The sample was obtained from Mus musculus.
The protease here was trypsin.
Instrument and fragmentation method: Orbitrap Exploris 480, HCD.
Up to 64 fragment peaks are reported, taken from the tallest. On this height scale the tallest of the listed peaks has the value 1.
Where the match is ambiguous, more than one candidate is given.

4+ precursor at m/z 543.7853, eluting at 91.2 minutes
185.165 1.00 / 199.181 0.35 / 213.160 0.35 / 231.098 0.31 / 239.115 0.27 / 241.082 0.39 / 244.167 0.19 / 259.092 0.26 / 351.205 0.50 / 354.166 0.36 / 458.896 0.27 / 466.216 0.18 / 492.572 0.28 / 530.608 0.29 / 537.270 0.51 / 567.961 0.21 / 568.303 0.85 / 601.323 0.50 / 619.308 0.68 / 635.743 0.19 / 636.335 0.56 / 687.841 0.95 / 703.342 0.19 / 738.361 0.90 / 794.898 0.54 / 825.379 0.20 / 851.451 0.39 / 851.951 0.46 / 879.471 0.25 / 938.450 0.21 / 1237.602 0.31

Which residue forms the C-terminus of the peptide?
Lysine, K.

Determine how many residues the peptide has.
Its length is 20 residues.

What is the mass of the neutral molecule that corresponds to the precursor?
Using (m/z − 1.00728) × 4, the mass is 2171.112 Da.

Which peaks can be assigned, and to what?
351.205 [y3+ +GFK] | 537.270 [y5+ +AD] | 636.335 [y6+ +V] | 879.471 [y8+ +DK] | 1237.602 [y12+] | 619.308 [y12++] | 687.841 [y13++ +H] | 458.896 [y13+++] | 738.361 [y14++ +T] | 492.572 [y14+++] | 794.898 [y15++ +L] | 851.451 [y16++ +L] | 567.961 [y16+++] | 259.092 [b2+ +EE] | 241.082 [b2-H2O+] | 354.166 [b3-H2O+] | 231.098 [a2+] | 185.165 [int. IV-CO] | 213.160 [int. IV] | 239.115 [int. TH] | 851.951 [y16++ 13C]

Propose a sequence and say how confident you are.
1. EEIVLLTHGDSVDKVADGFK [firm, 99%]